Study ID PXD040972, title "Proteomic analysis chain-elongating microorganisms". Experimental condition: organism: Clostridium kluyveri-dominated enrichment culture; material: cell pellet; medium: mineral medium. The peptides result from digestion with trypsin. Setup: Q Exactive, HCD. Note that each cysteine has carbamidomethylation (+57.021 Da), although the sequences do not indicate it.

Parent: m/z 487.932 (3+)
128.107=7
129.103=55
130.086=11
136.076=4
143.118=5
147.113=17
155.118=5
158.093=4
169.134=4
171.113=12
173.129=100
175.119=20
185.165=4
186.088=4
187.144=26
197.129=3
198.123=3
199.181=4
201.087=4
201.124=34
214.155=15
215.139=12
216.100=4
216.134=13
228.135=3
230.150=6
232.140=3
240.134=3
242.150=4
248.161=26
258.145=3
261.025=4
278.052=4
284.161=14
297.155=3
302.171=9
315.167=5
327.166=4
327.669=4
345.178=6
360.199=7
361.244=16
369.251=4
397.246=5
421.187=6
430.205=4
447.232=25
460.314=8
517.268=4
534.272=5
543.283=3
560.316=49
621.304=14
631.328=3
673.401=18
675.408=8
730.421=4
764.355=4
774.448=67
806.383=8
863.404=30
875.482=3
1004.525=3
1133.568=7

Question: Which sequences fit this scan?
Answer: ISKEEAENTVITK
Reliability: very strong, 99%

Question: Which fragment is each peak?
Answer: y1-H2O = 129.10, y1-NH3 = 130.09, y1 = 147.11, a2 = 173.13, b2 = 201.12, y2-H2O = 230.15, y2 = 248.16, int. NTV-H2O = 297.16, int. NTV = 315.17, int. SKE-H2O = 327.17, int. SKE = 345.18, y3 = 361.24, y4 = 460.31, y6 = 675.41, y8 = 875.48, y9 = 1004.53, y10 = 1133.57